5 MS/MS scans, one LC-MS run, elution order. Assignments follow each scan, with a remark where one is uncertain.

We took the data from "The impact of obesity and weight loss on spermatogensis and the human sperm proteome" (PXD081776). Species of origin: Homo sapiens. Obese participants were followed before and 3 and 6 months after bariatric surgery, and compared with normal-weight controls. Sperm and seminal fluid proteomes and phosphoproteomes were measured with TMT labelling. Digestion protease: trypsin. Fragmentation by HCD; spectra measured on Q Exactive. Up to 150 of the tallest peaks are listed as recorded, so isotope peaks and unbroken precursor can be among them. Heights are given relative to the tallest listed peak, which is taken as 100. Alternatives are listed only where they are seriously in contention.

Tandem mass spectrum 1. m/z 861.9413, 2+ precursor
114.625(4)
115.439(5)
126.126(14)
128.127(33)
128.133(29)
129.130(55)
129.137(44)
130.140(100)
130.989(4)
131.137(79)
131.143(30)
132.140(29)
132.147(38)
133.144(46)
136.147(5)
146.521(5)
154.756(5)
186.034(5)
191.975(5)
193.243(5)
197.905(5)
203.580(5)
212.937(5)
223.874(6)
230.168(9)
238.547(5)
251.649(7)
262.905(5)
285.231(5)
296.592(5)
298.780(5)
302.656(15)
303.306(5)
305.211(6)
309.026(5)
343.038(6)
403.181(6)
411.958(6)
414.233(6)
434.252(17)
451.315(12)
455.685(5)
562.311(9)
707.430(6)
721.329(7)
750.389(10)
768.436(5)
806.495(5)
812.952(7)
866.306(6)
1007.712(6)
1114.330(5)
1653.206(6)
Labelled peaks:
y1	451.315
y4	707.430
b1	434.252
b2	562.311
b4	750.389
parent-H3PO4++	812.952
intact tag	305.211
reporter ion	126.126
reporter ion	128.127
reporter ion	128.133
reporter ion	129.130
reporter ion	129.137
reporter ion	130.140
reporter ion	131.137
reporter ion	131.143
reporter ion	132.140
reporter ion	132.147
reporter ion	133.144
Candidates, best first:
1) (tmtpro)-EQTSVS(ph)GAQK(tmtpro), 90%
2) (tmtpro)-EQTS(ph)VSGAQK(tmtpro), 5%
The fragments leave the site open.

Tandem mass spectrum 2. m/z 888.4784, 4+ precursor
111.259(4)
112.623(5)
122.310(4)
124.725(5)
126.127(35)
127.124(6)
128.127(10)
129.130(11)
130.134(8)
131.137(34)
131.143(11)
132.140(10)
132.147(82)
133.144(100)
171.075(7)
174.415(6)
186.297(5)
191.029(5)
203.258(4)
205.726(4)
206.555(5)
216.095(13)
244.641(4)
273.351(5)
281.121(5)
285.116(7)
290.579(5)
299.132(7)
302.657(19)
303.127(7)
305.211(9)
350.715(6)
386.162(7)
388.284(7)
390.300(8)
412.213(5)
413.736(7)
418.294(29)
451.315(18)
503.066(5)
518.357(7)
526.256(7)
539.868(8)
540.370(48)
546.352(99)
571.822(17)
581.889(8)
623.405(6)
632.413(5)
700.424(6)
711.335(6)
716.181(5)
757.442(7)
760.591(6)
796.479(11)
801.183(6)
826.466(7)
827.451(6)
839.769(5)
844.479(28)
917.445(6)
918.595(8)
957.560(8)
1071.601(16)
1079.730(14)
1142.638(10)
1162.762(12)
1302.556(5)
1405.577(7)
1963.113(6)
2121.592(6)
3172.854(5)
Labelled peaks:
y1	451.315
y4	1079.730
y4++	540.370
b1	418.294
b2	546.352
b4	700.424
b5	757.442
b6	844.479
b7	957.560
b8	1071.601
b9	1142.638
y5-H3PO4	1162.762
y5-H3PO4++	581.889
y6-H3PO4++	632.413
b6-H2O	826.466
a1	390.300
a2	518.357
internal NT	216.095
internal NTS-H2O	285.116
internal PGGS	299.132
internal NTS	303.127
internal PGGSL	412.213
internal PGGSLN	526.256
intact tag	305.211
reporter ion	126.127
reporter ion	127.124
reporter ion	128.127
reporter ion	129.130
reporter ion	130.134
reporter ion	131.137
reporter ion	131.143
reporter ion	132.140
reporter ion	132.147
reporter ion	133.144
Candidates, best first:
1) (tmtpro)-LQPGGSLNANTSNTIASTSATT(ph)PVK(tmtpro)K(tmtpro), 90%

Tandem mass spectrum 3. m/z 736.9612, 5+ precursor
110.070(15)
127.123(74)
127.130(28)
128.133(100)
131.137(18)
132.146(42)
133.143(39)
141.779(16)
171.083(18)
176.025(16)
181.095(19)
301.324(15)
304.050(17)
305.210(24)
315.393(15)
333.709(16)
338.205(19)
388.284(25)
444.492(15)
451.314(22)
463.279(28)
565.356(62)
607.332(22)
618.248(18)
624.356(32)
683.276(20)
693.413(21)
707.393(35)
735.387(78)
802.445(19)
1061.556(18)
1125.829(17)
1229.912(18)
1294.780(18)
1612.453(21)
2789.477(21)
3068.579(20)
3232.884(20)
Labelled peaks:
y1	451.314
y2	565.356
y3	693.413
b2	463.279
b4	607.332
Imm-H	110.070
intact tag	305.210
reporter ion	127.123
reporter ion	127.130
reporter ion	128.133
reporter ion	131.137
reporter ion	132.146
reporter ion	133.143
Candidates, best first:
1) (tmtpro)-GTSGQPPEGC(cam)AAPTVIVSNHNLTDT(ph)VQNK(tmtpro), 25%
2) (tmtpro)-GTSGQPPEGC(cam)AAPTVIVSNHNLT(ph)DTVQNK(tmtpro), 15%
3) (tmtpro)-GTSGQPPEGC(cam)AAPTVIVS(ph)NHNLTDTVQNK(tmtpro), 10%
4) (tmtpro)-GTSGQPPEGC(cam)AAPT(ph)VIVSNHNLTDTVQNK(tmtpro), 5%
The fragments leave the site open.

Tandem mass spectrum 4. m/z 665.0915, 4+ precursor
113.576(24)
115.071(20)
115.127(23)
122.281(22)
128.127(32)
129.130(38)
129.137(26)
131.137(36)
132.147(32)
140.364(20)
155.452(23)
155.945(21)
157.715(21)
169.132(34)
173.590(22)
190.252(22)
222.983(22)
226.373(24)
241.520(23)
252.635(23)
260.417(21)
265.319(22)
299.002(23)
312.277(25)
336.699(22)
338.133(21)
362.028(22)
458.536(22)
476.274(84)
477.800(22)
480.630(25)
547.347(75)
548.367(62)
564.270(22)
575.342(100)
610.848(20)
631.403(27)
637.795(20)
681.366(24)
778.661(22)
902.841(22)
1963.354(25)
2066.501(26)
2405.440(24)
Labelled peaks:
y2	548.367
b2	476.274
b3	575.342
y3-H3PO4	631.403
a3	547.347
reporter ion	128.127
reporter ion	129.130
reporter ion	129.137
reporter ion	131.137
reporter ion	132.147
Candidates, best first:
1) (tmtpro)-GNVPVESQTTYTISFT(ph)PK(tmtpro), 45%

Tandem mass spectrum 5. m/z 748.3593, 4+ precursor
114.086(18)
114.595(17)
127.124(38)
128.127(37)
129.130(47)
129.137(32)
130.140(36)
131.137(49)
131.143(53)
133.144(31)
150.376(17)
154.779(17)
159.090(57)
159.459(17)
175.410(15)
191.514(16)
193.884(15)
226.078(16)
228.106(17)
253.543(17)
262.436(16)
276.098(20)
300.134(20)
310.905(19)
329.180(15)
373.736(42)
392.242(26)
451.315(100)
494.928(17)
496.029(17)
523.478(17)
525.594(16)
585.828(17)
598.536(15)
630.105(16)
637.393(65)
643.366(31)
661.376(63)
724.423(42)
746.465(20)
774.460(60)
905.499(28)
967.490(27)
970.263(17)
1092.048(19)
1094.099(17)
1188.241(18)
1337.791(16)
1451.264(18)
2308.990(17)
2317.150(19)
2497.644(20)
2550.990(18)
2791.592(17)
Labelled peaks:
y1	451.315
y2	637.393
y3	724.423
b1	392.242
b4-H3PO4	661.376
b5-H3PO4	774.460
b6-H3PO4	905.499
internal LQS	329.180
Imm-W	159.090
reporter ion	127.124
reporter ion	128.127
reporter ion	129.130
reporter ion	129.137
reporter ion	130.140
reporter ion	131.137
reporter ion	131.143
reporter ion	133.144
Candidates, best first:
1) (tmtpro)-SVS(ph)TLMVSALQSGWQM(ox)C(cam)SWK(tmtpro), 80%